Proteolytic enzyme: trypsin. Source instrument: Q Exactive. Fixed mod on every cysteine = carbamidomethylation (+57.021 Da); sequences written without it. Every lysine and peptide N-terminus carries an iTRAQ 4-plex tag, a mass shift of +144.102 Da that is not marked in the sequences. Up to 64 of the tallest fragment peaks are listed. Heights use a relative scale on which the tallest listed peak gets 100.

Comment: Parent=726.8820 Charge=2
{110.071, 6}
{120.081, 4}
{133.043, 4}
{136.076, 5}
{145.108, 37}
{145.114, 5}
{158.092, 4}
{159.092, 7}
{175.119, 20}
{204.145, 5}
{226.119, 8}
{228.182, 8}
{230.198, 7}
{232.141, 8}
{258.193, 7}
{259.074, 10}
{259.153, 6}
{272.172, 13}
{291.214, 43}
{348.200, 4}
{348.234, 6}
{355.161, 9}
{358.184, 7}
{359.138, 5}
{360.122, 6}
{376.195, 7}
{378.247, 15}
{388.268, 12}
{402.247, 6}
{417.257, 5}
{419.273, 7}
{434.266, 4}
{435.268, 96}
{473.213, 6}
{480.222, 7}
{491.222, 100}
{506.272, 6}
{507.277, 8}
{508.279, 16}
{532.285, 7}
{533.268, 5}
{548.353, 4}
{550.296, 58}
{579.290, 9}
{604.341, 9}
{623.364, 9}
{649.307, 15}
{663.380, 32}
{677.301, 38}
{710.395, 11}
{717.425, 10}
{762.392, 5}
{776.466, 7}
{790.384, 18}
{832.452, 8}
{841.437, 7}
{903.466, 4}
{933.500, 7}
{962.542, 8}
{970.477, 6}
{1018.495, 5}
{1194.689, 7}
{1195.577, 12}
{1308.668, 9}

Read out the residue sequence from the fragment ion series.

Neutral mass 1451.749 Da (precursor m/z 726.8820, 2+).

The y-ion series, read from the C-terminus, with a start of 19.018 (water plus a proton):
y1 291.214: +272.196 = K(+144.10)
y2 378.247: +87.033 = S
y3 435.268: +57.021 = G
y4 550.296: +115.028 = possibly D
y5 663.380: +113.084 = L/I
y6 776.466: +113.086 = L/I
y7 962.542: +186.076 = W
Last y ion to whole peptide (MH+): 490.21 = a mass that would fit C(+57.02) + W, after taking off the terminal +144.10

b ladder as read from the N-terminus, with a proton (1.007) as the base:
b1 232.141: +231.134 = S with the terminal +144.10
b3 376.195: +144.054 = a mass that would fit G + S
b4 491.222: +115.027 = D
b5 677.301: +186.079 = W
b6 790.384: +113.083 = L/I
b7 903.466: +113.082 = L/I
b8 1018.495: +115.029 = possibly D
MH+ - H2O - last b ion: 416.25 = a gap, left open

Together the steps give S(144.054 Da)DWLL(115.029 Da)GSK, with each open stretch written as its mass. I and L are not distinguished.

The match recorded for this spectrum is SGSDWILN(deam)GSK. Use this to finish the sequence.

144.054: GS, 144.053 by calculation
115.029: N(deam), 115.027 by calculation
Its calculated mass is 1451.750 Da, and the precursor gives 1451.749.

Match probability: 99%
Peak labels:
291.214,y1
378.247,y2
435.268,y3
550.296,y4
663.380,y5
776.466,y6
962.542,y7
232.141,b1
376.195,b3
491.222,b4
677.301,b5
790.384,b6
903.466,b7
1018.495,b8
417.257,y3-H2O
532.285,y4-H2O
533.268,y4-NH3
358.184,b3-H2O
473.213,b4-H2O
204.145,a1
348.200,a3
649.307,a5
762.392,a6
159.092,imm(W)
145.108,tag ion